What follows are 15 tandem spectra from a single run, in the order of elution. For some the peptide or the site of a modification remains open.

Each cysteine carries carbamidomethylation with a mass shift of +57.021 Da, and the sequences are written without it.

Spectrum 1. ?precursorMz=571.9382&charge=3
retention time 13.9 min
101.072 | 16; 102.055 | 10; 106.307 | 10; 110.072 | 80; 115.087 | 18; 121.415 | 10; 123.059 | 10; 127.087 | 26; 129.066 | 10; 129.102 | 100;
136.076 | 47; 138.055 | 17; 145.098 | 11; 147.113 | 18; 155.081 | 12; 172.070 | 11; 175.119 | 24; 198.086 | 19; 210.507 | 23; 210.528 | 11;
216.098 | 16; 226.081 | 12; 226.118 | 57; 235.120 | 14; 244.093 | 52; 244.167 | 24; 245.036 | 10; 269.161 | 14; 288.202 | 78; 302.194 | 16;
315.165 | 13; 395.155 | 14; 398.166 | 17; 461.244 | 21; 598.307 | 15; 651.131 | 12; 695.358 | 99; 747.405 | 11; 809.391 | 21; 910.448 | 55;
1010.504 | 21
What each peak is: imm H at 110.072, y1 at 175.119, a3 at 216.098, b3-H2O at 226.081, b3 at 244.093, internal VTN at 315.165, b5-CH4SO at 398.166, y5 at 461.244, y6 at 598.307, y7 at 695.358, y9 at 910.448
Best candidate: GDAM(+15.99)AGSVVTNPHTAGGR
P(correct): 90%
Theoretical neutral mass: 1712.7900 Da
Source protein: Cystathionine gamma-synthase (PHATRDRAFT_49903, B7GC92)
Order not shown by the fragments: G1-A3, M4-V9, T10-N11, T14-G17

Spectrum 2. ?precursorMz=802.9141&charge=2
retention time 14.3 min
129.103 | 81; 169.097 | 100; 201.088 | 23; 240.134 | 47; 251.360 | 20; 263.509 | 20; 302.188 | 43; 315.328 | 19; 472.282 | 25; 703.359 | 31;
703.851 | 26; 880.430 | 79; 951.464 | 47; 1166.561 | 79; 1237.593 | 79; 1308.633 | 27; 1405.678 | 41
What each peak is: internal AP at 169.097, internal APA at 240.134, y8 at 880.430, y9 at 951.464, y11 at 1166.561, y12 at 1237.593, y13 at 1308.633, y14 at 1405.678
Best candidate: KAPAASQASETLSTSR
P(correct): 90%
Theoretical neutral mass: 1603.8166 Da
Source protein: Man1/Src1 C-terminal domain-containing protein (PTTT1_LOCUS20516, A0A8J9X693)
Order not shown by the fragments: K1-A2, S6-Q7, S9-R16

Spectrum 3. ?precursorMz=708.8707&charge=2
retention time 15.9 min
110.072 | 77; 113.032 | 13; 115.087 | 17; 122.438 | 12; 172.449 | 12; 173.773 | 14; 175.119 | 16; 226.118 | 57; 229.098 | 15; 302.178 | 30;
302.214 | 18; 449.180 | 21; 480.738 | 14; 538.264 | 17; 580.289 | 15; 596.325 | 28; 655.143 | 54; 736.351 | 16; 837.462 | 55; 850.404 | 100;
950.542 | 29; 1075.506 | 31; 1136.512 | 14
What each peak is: imm H at 110.072, y1 at 175.119, b4-H2O at 449.180, y5 at 596.325, y7 at 837.462, y8 at 950.542
Best candidate: EAEHLQLHQVGR
P(correct): 90%
Theoretical neutral mass: 1415.7270 Da
Source protein: urease (PHATRDRAFT_29702, B7G7W5)
Order not shown by the fragments: E1-H4, Q6-L7, H8-G11

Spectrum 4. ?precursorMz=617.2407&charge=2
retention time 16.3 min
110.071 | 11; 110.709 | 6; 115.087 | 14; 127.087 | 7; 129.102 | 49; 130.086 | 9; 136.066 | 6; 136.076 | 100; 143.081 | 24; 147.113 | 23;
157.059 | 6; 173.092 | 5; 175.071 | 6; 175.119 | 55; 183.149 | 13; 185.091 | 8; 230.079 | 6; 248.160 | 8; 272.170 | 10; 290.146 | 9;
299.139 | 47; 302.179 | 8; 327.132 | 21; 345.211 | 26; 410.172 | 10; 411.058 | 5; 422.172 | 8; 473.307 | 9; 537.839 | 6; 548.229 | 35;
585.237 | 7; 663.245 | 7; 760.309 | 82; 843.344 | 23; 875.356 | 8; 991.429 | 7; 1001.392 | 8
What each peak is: imm Y at 136.076, y1 at 175.119, y2 at 290.146, a2 at 299.139, b2 at 327.132, b3-CH4SO at 410.172, y4 at 548.229, precursor-CH4SO++ at 585.237, y6 at 760.309, y7-CH4SO at 843.344
Best candidate: YYM(+15.99)PDEEDR
P(correct): 99%
Theoretical neutral mass: 1232.4656 Da
Source protein: Gfo/Idh/MocA-like oxidoreductase N-terminal domain-containing protein (PHATRDRAFT_49287, B7GA38)
Order not shown by the fragments: P4-D5

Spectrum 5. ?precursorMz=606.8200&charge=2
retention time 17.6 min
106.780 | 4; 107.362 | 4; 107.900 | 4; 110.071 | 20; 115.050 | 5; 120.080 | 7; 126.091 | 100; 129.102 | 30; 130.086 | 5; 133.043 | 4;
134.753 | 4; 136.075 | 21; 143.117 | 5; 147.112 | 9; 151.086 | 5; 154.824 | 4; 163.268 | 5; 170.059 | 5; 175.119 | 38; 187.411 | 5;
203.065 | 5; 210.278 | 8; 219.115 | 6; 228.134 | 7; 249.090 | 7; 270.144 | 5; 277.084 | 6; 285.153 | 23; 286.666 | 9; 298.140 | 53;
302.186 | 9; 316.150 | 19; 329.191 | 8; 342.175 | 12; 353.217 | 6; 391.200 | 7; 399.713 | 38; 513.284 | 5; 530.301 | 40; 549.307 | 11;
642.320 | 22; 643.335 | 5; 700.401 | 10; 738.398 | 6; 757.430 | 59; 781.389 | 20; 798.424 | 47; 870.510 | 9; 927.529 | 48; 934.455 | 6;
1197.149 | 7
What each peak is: y1 at 175.119, b2 at 203.065, y5++ at 286.666, b3-H2O at 298.140, b3 at 316.150, y3 at 329.191, y7-NH3++ at 391.200, y7++ at 399.713, y10++ at 549.307, y7-NH3 at 781.389, y7 at 798.424
Best candidate: DSLVPESRPGR
P(correct): 99%
Theoretical neutral mass: 1211.6258 Da
Source protein: AAA+ ATPase domain-containing protein (PTTT1_LOCUS54, A0A8J9WY71)
Order not shown by the fragments: P5-E6, S7-R8, P9-G10

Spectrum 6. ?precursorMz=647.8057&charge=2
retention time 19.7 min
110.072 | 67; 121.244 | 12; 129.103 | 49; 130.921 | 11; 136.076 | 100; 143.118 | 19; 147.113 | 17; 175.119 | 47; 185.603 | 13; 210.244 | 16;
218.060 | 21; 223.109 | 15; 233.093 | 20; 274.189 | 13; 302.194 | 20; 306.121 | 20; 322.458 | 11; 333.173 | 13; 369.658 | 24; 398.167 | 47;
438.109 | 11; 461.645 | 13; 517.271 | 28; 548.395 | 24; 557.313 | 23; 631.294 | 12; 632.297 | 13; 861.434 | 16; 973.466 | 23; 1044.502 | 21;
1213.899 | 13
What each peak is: imm Y at 136.076, y1 at 175.119, a2 at 223.109, b2-H2O at 233.093, y2 at 274.189, y5 at 517.271, y6 at 632.297, y11 at 973.466, y12 at 1044.502
Best candidate: YSAGGGGLDGGEVR
P(correct): 90%
Theoretical neutral mass: 1293.5949 Da
Source protein: HSF-type DNA-binding domain-containing protein (PHATRDRAFT_49567, B7GB24)
Order not shown by the fragments: Y1-S2, G4-L8, G10-E12

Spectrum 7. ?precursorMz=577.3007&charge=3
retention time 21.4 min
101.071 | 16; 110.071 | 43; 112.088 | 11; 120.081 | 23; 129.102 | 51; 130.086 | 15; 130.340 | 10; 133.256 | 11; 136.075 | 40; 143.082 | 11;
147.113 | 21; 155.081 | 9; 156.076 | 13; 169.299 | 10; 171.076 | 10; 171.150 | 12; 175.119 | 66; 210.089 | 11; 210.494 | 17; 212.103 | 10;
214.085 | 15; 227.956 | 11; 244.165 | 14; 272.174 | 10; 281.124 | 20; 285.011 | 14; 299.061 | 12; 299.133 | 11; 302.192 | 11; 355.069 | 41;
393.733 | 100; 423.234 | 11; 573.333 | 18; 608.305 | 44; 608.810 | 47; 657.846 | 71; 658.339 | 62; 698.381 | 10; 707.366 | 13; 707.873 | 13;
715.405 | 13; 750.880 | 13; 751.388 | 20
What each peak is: a2 at 101.071, imm R-NH3 at 112.088, y1 at 175.119, b3-H2O at 212.103, b4-H2O at 299.133, y7++ at 393.733, y5 at 573.333, y11++ at 608.305, y11++ isotope at 608.810, y12++ at 657.846, y13-H2O++ at 698.381, y13++ at 707.366, y13++ isotope at 707.873, y14++ at 750.880, y14++ isotope at 751.388
Best candidate: AGTSVVANEDGRPSLTR
P(correct): 90%
Theoretical neutral mass: 1728.8755 Da
Source protein: Aspartate/glutamate/uridylate kinase domain-containing protein (PTTT1_LOCUS29090, A0A8J9SBH2)
Order not shown by the fragments: A1-T3, A7-D10, G11-R12, P13-T16

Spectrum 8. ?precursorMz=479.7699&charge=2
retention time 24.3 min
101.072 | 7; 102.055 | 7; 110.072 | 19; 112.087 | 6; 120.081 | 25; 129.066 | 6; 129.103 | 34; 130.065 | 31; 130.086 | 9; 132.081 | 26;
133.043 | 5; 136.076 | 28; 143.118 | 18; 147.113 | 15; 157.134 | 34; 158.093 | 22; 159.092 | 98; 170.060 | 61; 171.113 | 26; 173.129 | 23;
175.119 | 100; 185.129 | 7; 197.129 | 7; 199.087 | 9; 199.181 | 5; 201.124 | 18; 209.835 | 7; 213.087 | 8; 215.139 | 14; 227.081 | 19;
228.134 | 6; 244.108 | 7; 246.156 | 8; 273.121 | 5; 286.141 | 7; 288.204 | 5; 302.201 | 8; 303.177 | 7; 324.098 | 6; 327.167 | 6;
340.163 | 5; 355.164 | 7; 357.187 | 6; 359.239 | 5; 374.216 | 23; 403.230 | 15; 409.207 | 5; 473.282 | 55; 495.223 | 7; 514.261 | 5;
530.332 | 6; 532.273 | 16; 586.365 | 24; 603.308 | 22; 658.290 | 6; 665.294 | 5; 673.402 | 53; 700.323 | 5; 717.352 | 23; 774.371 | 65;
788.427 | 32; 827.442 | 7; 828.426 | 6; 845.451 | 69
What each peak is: imm Q at 101.072, imm R-NH3 at 112.087, a2 at 143.118, y1-NH3 at 158.093, b2 at 171.113, y1 at 175.119, y2 at 246.156, b3 at 286.141, b4-H2O at 355.164, y3-NH3 at 357.187, y3 at 374.216, y4 at 473.282, y5 at 586.365, y6 at 673.402, y7 at 788.427, y8-H2O at 827.442, y8-NH3 at 828.426, y8 at 845.451
Best candidate: LGDSLVQAR
P(correct): 99%
Theoretical neutral mass: 957.5243 Da
Source protein: Uncharacterized protein (PHATRDRAFT_bd1714, B7S492)
Order not shown by the fragments: none

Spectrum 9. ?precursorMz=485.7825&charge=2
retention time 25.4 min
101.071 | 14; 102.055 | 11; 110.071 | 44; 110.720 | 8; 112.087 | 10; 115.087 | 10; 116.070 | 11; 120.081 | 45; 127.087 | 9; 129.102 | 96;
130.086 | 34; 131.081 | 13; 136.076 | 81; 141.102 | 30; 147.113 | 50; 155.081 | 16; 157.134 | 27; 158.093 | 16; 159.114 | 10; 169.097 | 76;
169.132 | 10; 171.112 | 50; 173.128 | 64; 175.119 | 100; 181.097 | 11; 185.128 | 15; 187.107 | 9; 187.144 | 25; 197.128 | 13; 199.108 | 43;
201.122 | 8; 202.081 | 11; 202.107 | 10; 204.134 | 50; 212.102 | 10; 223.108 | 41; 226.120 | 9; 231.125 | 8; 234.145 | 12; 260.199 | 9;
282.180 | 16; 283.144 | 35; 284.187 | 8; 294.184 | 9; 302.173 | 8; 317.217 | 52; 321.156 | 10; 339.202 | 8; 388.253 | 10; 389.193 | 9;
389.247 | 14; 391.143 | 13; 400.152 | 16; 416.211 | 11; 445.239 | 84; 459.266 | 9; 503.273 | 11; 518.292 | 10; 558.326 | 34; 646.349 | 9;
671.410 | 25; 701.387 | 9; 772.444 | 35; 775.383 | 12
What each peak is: y1-H2O at 129.102, y1-NH3 at 130.086, y1 at 147.113, a2 at 171.112, b2-H2O at 181.097, b2 at 199.108, y2 at 234.145, y4 at 445.239, y5 at 558.326, y6 at 671.410
Best candidate: TPTILPNSK
P(correct): 99%
Theoretical neutral mass: 969.5495 Da
Source protein: Uncharacterized protein (PTTT1_LOCUS45520, A0A8J9TWK2)
Order not shown by the fragments: T1-P2, P6-N7

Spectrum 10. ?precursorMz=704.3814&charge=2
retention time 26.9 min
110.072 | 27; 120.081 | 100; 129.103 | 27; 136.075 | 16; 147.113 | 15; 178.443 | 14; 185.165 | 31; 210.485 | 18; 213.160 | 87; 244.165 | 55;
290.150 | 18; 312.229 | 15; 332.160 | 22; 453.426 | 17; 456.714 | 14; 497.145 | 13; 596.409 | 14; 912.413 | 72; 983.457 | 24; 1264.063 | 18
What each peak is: imm H at 110.072, a2 at 185.165, b2 at 213.160, b3 at 312.229, y8++ at 456.714, y8 at 912.413, y9 at 983.457
Best candidate: VLVLAPAHEDTSR
P(correct): 90%
Theoretical neutral mass: 1406.7518 Da
Source protein: UBX domain-containing protein (PHATRDRAFT_39993, B7GA66)
Order not shown by the fragments: V1-L2, P6-R13

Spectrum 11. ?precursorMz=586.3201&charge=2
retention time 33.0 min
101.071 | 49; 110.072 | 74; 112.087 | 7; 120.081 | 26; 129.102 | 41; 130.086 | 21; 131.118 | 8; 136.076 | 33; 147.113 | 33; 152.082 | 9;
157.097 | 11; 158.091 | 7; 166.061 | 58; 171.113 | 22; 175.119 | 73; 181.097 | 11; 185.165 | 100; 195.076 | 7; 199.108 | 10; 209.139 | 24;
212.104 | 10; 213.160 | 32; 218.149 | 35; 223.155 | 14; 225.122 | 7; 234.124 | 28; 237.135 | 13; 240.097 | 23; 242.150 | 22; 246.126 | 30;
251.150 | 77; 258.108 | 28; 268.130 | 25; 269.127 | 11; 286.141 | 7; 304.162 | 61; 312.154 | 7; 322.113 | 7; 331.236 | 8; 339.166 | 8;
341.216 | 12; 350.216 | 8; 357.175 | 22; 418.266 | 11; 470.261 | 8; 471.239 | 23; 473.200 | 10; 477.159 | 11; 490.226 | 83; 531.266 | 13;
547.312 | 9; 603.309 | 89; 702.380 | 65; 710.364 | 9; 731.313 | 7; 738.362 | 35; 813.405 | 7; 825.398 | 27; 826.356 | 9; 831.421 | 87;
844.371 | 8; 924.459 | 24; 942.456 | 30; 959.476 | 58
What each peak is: imm Q at 101.071, imm R-NH3 at 112.087, y1-NH3 at 158.091, internal IG at 171.113, y1 at 175.119, a2 at 185.165, b2 at 213.160, internal QE-H2O at 240.097, internal LQ at 242.150, internal QE at 258.108, y2 at 304.162, internal QEV-H2O at 339.166, b3 at 341.216, internal QEV at 357.175, b4 at 470.261, y8-H2O++ at 471.239, y4-NH3 at 473.200, y4 at 490.226, y5 at 603.309, y6 at 702.380, y7-H2O at 813.405, y7 at 831.421, y8-NH3 at 942.456, y8 at 959.476
Best candidate: VLQEVIGEER
P(correct): 99%
Theoretical neutral mass: 1170.6245 Da
Source protein: Uncharacterized protein (PTTT1_LOCUS23748, A0A8J9S9J5)
Order not shown by the fragments: V1-L2, G7-E8

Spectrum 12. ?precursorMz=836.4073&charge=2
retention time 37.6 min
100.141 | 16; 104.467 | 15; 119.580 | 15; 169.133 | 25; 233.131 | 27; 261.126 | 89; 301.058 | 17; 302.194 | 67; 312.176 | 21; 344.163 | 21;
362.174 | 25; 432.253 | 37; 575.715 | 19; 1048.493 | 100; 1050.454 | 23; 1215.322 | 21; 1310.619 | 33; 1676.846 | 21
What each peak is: a2 at 233.131, b2 at 261.126, b3-H2O at 344.163, b3 at 362.174, y4 at 432.253, y12 at 1048.493, y14 at 1310.619
Best candidate: M(+15.99)LTYVSSGAAAGDGLSR
P(correct): 90%
Theoretical neutral mass: 1670.7934 Da
Source protein: FYVE-type domain-containing protein (PTTT1_LOCUS30288, A0A8J9T6C5)
Order not shown by the fragments: M1-L2, Y4-V5, S6-D13, G14-R17

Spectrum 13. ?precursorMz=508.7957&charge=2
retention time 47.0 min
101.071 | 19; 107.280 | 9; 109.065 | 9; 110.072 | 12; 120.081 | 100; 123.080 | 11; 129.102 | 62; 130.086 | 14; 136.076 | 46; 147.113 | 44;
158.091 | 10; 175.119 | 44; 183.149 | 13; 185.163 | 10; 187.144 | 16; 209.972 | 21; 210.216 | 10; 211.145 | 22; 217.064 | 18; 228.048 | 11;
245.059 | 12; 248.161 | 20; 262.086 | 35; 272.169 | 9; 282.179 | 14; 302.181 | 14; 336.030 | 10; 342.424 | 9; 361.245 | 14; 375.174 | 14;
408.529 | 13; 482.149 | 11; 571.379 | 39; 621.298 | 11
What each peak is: y1-H2O at 129.102, y1-NH3 at 130.086, y1 at 147.113, b2-NH3 at 245.059, y2 at 248.161, b2 at 262.086, internal LAP at 282.179, y3 at 361.245, b3 at 375.174, y5 at 571.379
Best candidate: M(+15.99)NLAPLLTK
P(correct): 99%
Theoretical neutral mass: 1015.5736 Da
Source protein: Isocitrate dehydrogenase [NAD(+)] 1, mitochondrial (IDH1, B7G620)
Order not shown by the fragments: M1-N2, P5-L6

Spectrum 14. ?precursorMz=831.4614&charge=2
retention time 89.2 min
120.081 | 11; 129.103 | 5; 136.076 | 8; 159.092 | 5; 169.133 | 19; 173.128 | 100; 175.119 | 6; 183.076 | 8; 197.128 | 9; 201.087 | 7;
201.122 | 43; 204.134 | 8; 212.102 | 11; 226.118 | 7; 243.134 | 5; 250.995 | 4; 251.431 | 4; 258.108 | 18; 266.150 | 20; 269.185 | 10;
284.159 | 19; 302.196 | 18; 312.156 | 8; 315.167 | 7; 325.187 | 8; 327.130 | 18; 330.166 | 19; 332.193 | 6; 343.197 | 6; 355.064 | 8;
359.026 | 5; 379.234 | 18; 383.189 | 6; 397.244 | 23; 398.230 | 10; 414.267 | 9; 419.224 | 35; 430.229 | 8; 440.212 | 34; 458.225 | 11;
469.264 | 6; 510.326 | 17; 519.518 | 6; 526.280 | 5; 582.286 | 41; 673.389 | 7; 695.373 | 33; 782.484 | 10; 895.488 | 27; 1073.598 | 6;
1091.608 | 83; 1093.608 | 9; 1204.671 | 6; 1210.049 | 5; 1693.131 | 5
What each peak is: y1-H2O at 129.103, imm Y at 136.076, internal PV-CO at 169.133, a2 at 173.128, internal EA-H2O at 183.076, internal PV at 197.128, internal EA at 201.087, b2 at 201.122, y2 at 204.134, internal IE at 243.134, internal EAG at 258.108, internal PVS-H2O at 266.150, internal PVS at 284.159, b3-H2O at 312.156, y3-NH3 at 315.167, b3 at 330.166, y3 at 332.193, b4-H2O at 383.189, internal LPVS at 397.244, y4 at 419.224, a5 at 430.229, b5-H2O at 440.212, b5 at 458.225, internal PVSIL at 510.326, y5 at 582.286, internal PVSILY at 673.389, y6 at 695.373, y8 at 895.488, y10-H2O at 1073.598, y10 at 1091.608
Best candidate: SIEAGLPVSILYSQGK
P(correct): 99%
Theoretical neutral mass: 1660.9036 Da
Source protein: Uncharacterized protein (PTTT1_LOCUS7820, A0A8J9SZT2)
Order not shown by the fragments: S1-I2, A4-G5, P7-V8, S9-I10, G15-K16

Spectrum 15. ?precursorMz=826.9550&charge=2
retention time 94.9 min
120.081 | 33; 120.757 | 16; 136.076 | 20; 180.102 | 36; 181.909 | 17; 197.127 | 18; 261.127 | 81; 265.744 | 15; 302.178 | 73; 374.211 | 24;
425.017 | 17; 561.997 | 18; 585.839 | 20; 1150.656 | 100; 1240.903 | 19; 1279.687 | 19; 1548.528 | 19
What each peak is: b2-CH4SO at 197.127, b2 at 261.127, b3 at 374.211, y11 at 1150.656, y12 at 1279.687
Best candidate: IM(+15.99)IEPVADVLGINPR
P(correct): 60%
Other possibilities: other (40%)

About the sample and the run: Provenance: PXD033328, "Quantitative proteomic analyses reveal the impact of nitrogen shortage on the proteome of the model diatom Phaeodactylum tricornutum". The biological source of the sample is Phaeodactylum tricornutum. The sample: strain: Pt1 CCMP2561; material: cells; time: 7 days. Proteins were proteolysed with trypsin. Measured on Q Exactive HF (HCD).